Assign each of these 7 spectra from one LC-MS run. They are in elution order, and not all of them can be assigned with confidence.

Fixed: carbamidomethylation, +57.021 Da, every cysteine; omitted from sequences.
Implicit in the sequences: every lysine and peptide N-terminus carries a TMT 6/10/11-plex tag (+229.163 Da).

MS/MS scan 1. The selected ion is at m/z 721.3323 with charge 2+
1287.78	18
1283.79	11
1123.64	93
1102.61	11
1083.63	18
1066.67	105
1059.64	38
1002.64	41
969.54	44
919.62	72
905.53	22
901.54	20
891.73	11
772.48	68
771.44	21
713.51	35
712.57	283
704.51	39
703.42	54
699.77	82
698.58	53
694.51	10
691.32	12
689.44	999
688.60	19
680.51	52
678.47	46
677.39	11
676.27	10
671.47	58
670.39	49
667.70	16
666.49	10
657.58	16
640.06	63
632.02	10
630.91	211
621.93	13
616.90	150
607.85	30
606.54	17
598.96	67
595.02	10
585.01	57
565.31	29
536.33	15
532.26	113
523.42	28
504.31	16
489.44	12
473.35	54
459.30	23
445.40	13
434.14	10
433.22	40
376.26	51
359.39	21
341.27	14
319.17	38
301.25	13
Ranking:
1. ENPTTFM(+15.99)GHY (confidence 99%)
Protein: Albumin (Alb, P07724)
Peptide ends: one end was not made by the enzyme
Fragment annotation:
1287.78	18 ?
1283.79	11 ?
1123.64	93 b_8+
1102.61	11 ?
1083.63	18 ?
1066.67	105 b_7+
1059.64	38 ?
1002.64	41 ?
969.54	44 y_8+
919.62	72 b_6+
905.53	22 ?
901.54	20 ?
891.73	11 ?
772.48	68 b_5+
771.44	21 y_6+
713.51	35 ?
712.57	283 p-H2O++
704.51	39 ?
703.42	54 ?
699.77	82 ?
698.58	53 ?
694.51	10 ?
691.32	12 ?
689.44	999 ?
688.60	19 ?
680.51	52 ?
678.47	46 ?
677.39	11 ?
676.27	10 ?
671.47	58 b_4+
670.39	49 y_5+
667.70	16 ?
666.49	10 ?
657.58	16 ?
640.06	63 ?
632.02	10 ?
630.91	211 b_9++
621.93	13 ?
616.90	150 ?
607.85	30 ?
606.54	17 ?
598.96	67 ?
595.02	10 ?
585.01	57 ?
565.31	29 ?
536.33	15 ?
532.26	113 ?
523.42	28 y_4+
504.31	16 ?
489.44	12 ?
473.35	54 b_2+
459.30	23 ?
445.40	13 ?
434.14	10 ?
433.22	40 ?
376.26	51 y_3+
359.39	21 b_1+
341.27	14 ?
319.17	38 y_2+
301.25	13 ?

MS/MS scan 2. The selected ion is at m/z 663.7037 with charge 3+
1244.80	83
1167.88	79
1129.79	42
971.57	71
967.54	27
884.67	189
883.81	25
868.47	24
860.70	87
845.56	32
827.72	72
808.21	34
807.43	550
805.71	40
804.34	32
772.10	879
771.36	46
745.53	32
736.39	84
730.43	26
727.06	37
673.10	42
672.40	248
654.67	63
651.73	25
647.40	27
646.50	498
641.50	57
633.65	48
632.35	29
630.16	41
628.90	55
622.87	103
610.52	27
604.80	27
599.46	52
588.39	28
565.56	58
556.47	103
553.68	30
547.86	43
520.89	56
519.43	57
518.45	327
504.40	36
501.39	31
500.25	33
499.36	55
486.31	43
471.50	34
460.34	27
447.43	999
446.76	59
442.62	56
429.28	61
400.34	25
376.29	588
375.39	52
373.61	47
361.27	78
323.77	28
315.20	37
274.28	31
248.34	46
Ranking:
1. AVAQGN(+0.98)LSSADVQAAK (confidence 90%)
Protein: Cytochrome b-c1 complex subunit 2, mitochondrial (Uqcrc2, Q9DB77)
Fragment annotation:
1244.80	83 b_11+
1167.88	79 ?
1129.79	42 b_10+
971.57	71 b_8+
967.54	27 ?
884.67	189 b_7+
883.81	25 ?
868.47	24 ?
860.70	87 y_6+
845.56	32 ?
827.72	72 ?
808.21	34 ?
807.43	550 b_15++
805.71	40 ?
804.34	32 ?
772.10	879 b_14++
771.36	46 ?
745.53	32 y_5+
736.39	84 b_13++
730.43	26 ?
727.06	37 ?
673.10	42 ?
672.40	248 b_12++
654.67	63 ?
651.73	25 ?
647.40	27 y_4+ isotope
646.50	498 y_4+
641.50	57 ?
633.65	48 ?
632.35	29 ?
630.16	41 ?
628.90	55 ?
622.87	103 b_11++
610.52	27 ?
604.80	27 ?
599.46	52 b_4+
588.39	28 ?
565.56	58 b_10++
556.47	103 b_10-H2O++
553.68	30 ?
547.86	43 ?
520.89	56 ?
519.43	57 y_3+ isotope
518.45	327 y_3+
504.40	36 ?
501.39	31 ?
500.25	33 ?
499.36	55 ?
486.31	43 ?
471.50	34 b_3+
460.34	27 ?
447.43	999 y_2+
446.76	59 ?
442.62	56 ?
429.28	61 ?
400.34	25 b_2+
376.29	588 y_1+
375.39	52 ?
373.61	47 ?
361.27	78 ?
323.77	28 ?
315.20	37 ?
274.28	31 ?
248.34	46 ?

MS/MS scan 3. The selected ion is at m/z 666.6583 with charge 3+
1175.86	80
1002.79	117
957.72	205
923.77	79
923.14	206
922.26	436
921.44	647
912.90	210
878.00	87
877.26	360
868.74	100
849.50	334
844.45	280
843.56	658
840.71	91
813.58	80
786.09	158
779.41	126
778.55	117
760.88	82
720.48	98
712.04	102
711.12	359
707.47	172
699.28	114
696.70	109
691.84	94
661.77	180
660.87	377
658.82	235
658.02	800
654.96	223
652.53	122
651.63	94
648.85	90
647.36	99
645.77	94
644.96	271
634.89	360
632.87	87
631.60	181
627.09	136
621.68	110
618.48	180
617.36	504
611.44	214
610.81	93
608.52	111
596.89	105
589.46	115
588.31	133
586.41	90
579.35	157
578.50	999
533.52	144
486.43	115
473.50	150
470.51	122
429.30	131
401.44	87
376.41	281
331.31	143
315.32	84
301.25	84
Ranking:
1. AQGMPEGGGALAEGFQAR plus a sodium ion in place of a proton (+21.982 Da), site not determined (confidence 40%)
Fragment annotation:
1175.86	80 ?
1002.79	117 ?
957.72	205 ?
923.77	79 ?
923.14	206 ?
922.26	436 ?
921.44	647 ?
912.90	210 ?
878.00	87 ?
877.26	360 b_16++
868.74	100 ?
849.50	334 y_17++
844.45	280 ?
843.56	658 ?
840.71	91 ?
813.58	80 ?
786.09	158 ?
779.41	126 ?
778.55	117 y_7+
760.88	82 ?
720.48	98 ?
712.04	102 ?
711.12	359 b_13++
707.47	172 y_6+
699.28	114 ?
696.70	109 ?
691.84	94 ?
661.77	180 ?
660.87	377 p-H2O+++
658.82	235 ?
658.02	800 ?
654.96	223 ?
652.53	122 ?
651.63	94 ?
648.85	90 ?
647.36	99 ?
645.77	94 ?
644.96	271 ?
634.89	360 ?
632.87	87 ?
631.60	181 ?
627.09	136 ?
621.68	110 ?
618.48	180 b_4+ isotope
617.36	504 b_4+
611.44	214 ?
610.81	93 b_11++
608.52	111 ?
596.89	105 ?
589.46	115 ?
588.31	133 ?
586.41	90 ?
579.35	157 y_5+ isotope
578.50	999 y_5+
533.52	144 ?
486.43	115 b_3+
473.50	150 ?
470.51	122 ?
429.30	131 b_2+
401.44	87 ?
376.41	281 ?
331.31	143 ?
315.32	84 ?
301.25	84 b_1+

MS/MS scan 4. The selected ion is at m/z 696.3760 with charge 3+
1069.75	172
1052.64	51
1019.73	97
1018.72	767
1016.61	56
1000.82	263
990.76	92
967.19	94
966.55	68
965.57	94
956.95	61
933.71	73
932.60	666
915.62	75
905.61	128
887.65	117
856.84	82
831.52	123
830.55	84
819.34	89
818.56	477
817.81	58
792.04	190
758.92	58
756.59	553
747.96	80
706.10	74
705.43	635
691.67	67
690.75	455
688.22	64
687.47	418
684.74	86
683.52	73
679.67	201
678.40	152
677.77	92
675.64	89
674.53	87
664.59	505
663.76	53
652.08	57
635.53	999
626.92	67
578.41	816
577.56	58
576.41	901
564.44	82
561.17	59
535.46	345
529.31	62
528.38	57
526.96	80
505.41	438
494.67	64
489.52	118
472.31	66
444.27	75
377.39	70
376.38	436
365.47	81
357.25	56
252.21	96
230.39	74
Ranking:
1. ELW(+31.99)QSIHNLEAEK (confidence 90%)
Protein: Troponin T, cardiac muscle (Tnnt2, P50752)
Fragment annotation:
1069.75	172 y_7+
1052.64	51 y_7-NH3+
1019.73	97 b_6+ isotope
1018.72	767 b_6+
1016.61	56 ?
1000.82	263 ?
990.76	92 ?
967.19	94 ?
966.55	68 ?
965.57	94 ?
956.95	61 ?
933.71	73 y_6+ isotope
932.60	666 y_6+
915.62	75 y_6-NH3+
905.61	128 b_5+
887.65	117 ?
856.84	82 b_12++ or y_12-NH3++
831.52	123 ?
830.55	84 ?
819.34	89 ?
818.56	477 y_5+ or b_4+
817.81	58 ?
792.04	190 b_11++
758.92	58 ?
756.59	553 b_10++
747.96	80 ?
706.10	74 ?
705.43	635 y_4+
691.67	67 ?
690.75	455 p-H2O+++
688.22	64 ?
687.47	418 y_4-H2O+
684.74	86 ?
683.52	73 ?
679.67	201 ?
678.40	152 ?
677.77	92 ?
675.64	89 ?
674.53	87 ?
664.59	505 ?
663.76	53 ?
652.08	57 ?
635.53	999 b_8++ or y_9++
626.92	67 ?
578.41	816 b_7++
577.56	58 y_3+ isotope
576.41	901 y_3+
564.44	82 ?
561.17	59 ?
535.46	345 y_7++
529.31	62 ?
528.38	57 ?
526.96	80 ?
505.41	438 y_2+
494.67	64 ?
489.52	118 ?
472.31	66 b_2+
444.27	75 ?
377.39	70 y_1+ isotope
376.38	436 y_1+
365.47	81 ?
357.25	56 ?
252.21	96 ?
230.39	74 ?

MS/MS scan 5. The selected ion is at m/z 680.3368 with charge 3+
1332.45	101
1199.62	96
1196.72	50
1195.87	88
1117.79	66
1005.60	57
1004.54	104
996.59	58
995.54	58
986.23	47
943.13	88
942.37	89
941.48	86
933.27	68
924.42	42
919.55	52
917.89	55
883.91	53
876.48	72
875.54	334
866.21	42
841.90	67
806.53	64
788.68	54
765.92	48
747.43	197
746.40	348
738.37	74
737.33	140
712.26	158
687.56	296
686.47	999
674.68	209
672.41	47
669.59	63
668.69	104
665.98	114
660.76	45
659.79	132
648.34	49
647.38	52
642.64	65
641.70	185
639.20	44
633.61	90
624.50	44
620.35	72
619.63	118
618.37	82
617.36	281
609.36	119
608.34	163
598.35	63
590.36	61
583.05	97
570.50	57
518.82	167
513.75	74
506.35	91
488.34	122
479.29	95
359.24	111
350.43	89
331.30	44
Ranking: not identified

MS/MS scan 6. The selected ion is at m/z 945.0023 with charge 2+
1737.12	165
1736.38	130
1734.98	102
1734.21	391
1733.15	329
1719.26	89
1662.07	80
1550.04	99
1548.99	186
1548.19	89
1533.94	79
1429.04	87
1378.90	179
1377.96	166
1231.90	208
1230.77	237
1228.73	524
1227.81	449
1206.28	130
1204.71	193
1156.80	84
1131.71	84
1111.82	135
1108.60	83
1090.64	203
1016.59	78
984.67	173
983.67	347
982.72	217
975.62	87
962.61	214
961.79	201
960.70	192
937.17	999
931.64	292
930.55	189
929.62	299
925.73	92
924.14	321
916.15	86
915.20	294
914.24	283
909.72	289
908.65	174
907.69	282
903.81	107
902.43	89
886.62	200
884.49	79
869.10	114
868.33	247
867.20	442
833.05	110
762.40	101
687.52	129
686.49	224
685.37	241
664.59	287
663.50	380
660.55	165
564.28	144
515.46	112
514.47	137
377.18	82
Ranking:
1. IGIFGQDEDVTSK, carrying a sodium ion in place of a proton (+21.982 Da) at an undetermined site (confidence 40%)
Fragment annotation:
1737.12	165 ?
1736.38	130 ?
1734.98	102 ?
1734.21	391 ?
1733.15	329 ?
1719.26	89 ?
1662.07	80 ?
1550.04	99 ?
1548.99	186 ?
1548.19	89 ?
1533.94	79 ?
1429.04	87 ?
1378.90	179 ?
1377.96	166 ?
1231.90	208 ?
1230.77	237 ?
1228.73	524 ?
1227.81	449 ?
1206.28	130 ?
1204.71	193 ?
1156.80	84 ?
1131.71	84 ?
1111.82	135 b_8+
1108.60	83 ?
1090.64	203 ?
1016.59	78 ?
984.67	173 ?
983.67	347 ?
982.72	217 b_7+
975.62	87 ?
962.61	214 ?
961.79	201 ?
960.70	192 ?
937.17	999 ?
931.64	292 ?
930.55	189 ?
929.62	299 ?
925.73	92 ?
924.14	321 ?
916.15	86 ?
915.20	294 ?
914.24	283 ?
909.72	289 ?
908.65	174 y_6+ isotope
907.69	282 y_6+
903.81	107 ?
902.43	89 ?
886.62	200 ?
884.49	79 ?
869.10	114 ?
868.33	247 ?
867.20	442 ?
833.05	110 ?
762.40	101 ?
687.52	129 ?
686.49	224 ?
685.37	241 ?
664.59	287 ?
663.50	380 y_4+
660.55	165 b_4+
564.28	144 y_3+
515.46	112 ?
514.47	137 ?
377.18	82 ?

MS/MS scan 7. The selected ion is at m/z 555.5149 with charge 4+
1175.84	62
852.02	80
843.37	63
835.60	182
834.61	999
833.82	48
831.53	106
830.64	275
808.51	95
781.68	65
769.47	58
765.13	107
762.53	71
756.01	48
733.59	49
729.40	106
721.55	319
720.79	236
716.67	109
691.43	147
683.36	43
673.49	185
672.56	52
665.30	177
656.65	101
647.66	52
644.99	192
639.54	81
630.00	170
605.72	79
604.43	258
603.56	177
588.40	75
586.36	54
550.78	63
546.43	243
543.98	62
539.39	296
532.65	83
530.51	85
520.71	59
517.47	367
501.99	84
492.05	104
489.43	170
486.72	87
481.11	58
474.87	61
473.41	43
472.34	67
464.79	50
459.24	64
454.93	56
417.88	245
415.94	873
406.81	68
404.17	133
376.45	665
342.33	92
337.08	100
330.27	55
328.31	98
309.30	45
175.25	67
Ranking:
1. SSLSSAQADFNQLAELDR with a calcium ion in place of two protons (+37.947 Da); the site is not settled (confidence 90%)
Protein: Spectrin alpha chain, non-erythrocytic 1 (Sptan1, P16546)
Fragment annotation:
1175.84	62 ?
852.02	80 y_15++
843.37	63 ?
835.60	182 ?
834.61	999 ?
833.82	48 ?
831.53	106 ?
830.64	275 ?
808.51	95 y_14++
781.68	65 ?
769.47	58 ?
765.13	107 y_13++
762.53	71 b_6+
756.01	48 y_13-H2O++
733.59	49 ?
729.40	106 y_12++
721.55	319 ?
720.79	236 ?
716.67	109 y_6+
691.43	147 b_5+
683.36	43 ?
673.49	185 b_5-H2O+
672.56	52 ?
665.30	177 y_11++
656.65	101 ?
647.66	52 ?
644.99	192 ?
639.54	81 ?
630.00	170 y_10++
605.72	79 ?
604.43	258 b_4+
603.56	177 y_5+
588.40	75 ?
586.36	54 ?
550.78	63 ?
546.43	243 ?
543.98	62 ?
539.39	296 ?
532.65	83 ?
530.51	85 ?
520.71	59 ?
517.47	367 b_3+
501.99	84 ?
492.05	104 ?
489.43	170 a_3+
486.72	87 ?
481.11	58 ?
474.87	61 ?
473.41	43 ?
472.34	67 ?
464.79	50 ?
459.24	64 ?
454.93	56 ?
417.88	245 ?
415.94	873 ?
406.81	68 ?
404.17	133 b_2+
376.45	665 a_2+
342.33	92 ?
337.08	100 ?
330.27	55 ?
328.31	98 ?
309.30	45 ?
175.25	67 y_1+

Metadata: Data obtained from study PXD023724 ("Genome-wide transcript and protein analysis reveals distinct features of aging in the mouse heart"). Origin (species): Mus musculus. Whole hearts lysed in SDS buffer, reduced/alkylated, methanol/chloroform precipitated, Lys-C/trypsin digested, TMT 10-plex labelled, basic reversed-phase fractionated into 24 fractions, LC-MS/MS on Orbitrap Fusion. Sample conditions: strain: Diversity Outbred; material: heart; mixed in run: 10 mice of ages 6, 12 and 18 months, both sexes. The digest was prepared with trypsin. Instrument = Orbitrap Fusion; fragmentation = CID. MS2 resolution: low (0.5 m/z tolerance).